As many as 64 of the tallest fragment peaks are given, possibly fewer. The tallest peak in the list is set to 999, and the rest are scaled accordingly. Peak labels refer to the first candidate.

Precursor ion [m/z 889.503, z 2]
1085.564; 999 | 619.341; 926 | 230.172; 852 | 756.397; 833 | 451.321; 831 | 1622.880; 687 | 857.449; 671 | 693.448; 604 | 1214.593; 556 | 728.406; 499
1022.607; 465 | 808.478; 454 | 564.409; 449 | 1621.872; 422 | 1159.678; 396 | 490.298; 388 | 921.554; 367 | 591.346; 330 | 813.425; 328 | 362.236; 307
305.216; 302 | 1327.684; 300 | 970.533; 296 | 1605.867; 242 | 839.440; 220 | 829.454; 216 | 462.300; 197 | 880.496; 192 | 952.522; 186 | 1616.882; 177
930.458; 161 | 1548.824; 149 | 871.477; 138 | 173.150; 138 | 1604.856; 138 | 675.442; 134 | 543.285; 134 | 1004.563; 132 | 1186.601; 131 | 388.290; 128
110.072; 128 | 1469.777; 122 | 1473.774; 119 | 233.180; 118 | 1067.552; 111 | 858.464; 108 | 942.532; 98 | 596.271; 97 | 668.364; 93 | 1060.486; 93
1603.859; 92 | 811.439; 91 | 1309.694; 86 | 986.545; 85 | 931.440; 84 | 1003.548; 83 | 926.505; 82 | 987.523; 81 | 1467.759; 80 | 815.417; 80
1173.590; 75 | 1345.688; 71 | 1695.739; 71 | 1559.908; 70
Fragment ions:
- y1, 451.321
- y2, 564.409
- y3, 693.448
- y4, 808.478
- y5, 921.554
- y6, 1022.607
- y7, 1159.678
- b1, 362.236
- b2, 490.298
- b3, 619.341
- b4, 756.397
- b5, 857.449
- b6, 970.533
- b7, 1085.564
- b7++, 543.285
- b8, 1214.593
- b9, 1327.684
- y3-H2O, 675.442
- b5-H2O, 839.440
- b6-H2O, 952.522
- b7-H2O, 1067.552
- b9-H2O, 1309.694
- a2, 462.300
- a3, 591.346
- a4, 728.406
- a5, 829.454
- a6, 942.532
- a8, 1186.601
- prec-H2O++, 880.496
- imm. H, 110.072
- cleaved tag, 305.216
Proposed peptide: [TMTpro]-GQEHTIDELK[TMTpro]
Confidence: 0.99
Modified residues: a TMTpro tag on the N-terminus and a TMTpro tag on K10
Calculated monoisotopic mass: 1776.9867 Da
Explained intensity: 68%
Backbone bonds with an ion: 9 of 9
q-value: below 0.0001
Protein match: Microtubule-associated protein 2 (Map2, P20357)
Position in protein: 484-493
Organism: Mus musculus
Precursor neutral mass: 1776.991 Da

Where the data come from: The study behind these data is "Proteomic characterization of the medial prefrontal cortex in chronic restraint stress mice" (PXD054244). Origin (species): Mus musculus. Cleavage enzyme: trypsin. Source instrument: Orbitrap Fusion Lumos.